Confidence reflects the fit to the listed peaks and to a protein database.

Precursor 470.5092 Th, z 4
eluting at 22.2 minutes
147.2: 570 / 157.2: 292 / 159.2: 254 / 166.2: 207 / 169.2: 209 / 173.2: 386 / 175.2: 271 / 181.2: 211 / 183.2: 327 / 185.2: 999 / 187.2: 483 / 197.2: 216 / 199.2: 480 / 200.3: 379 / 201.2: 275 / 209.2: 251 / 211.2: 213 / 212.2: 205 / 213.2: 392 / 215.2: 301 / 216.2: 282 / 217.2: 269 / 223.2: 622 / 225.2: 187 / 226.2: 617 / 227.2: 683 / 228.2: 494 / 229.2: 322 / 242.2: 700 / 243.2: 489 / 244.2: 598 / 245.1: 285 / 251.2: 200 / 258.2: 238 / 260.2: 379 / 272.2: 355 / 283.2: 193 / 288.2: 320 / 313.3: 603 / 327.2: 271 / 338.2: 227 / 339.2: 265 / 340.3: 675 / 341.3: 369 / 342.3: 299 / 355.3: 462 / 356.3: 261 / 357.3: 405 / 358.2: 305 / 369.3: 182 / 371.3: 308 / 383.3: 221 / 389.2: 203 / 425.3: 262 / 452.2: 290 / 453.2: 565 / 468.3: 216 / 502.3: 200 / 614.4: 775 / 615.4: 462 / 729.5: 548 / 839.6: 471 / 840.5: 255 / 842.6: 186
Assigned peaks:
ion	m/z
y1	147.2
y2-18	242.2
b3	244.2
y2	260.2
y3	389.2
y5	614.4
y7	839.6
y7 M+1	840.5
Peptide call: AGDESKPELLPKPQELK
Probability: 98%
Other candidates: -
PTMs: none; Elemental formula: C83H139N21O28; Explained intensity: 17%; Cleavages seen: 6 of 16

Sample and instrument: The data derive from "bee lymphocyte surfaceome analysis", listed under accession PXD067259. The material is from Apis mellifera. Sample conditions: material: hemocytes; extract: cell-surface tryptic shaving peptides. Digested with trypsin. Peptides were fragmented with HCD and the spectra were recorded on Orbitrap Exploris 240. Fragments were measured at unit resolution, so match them within 0.5 m/z.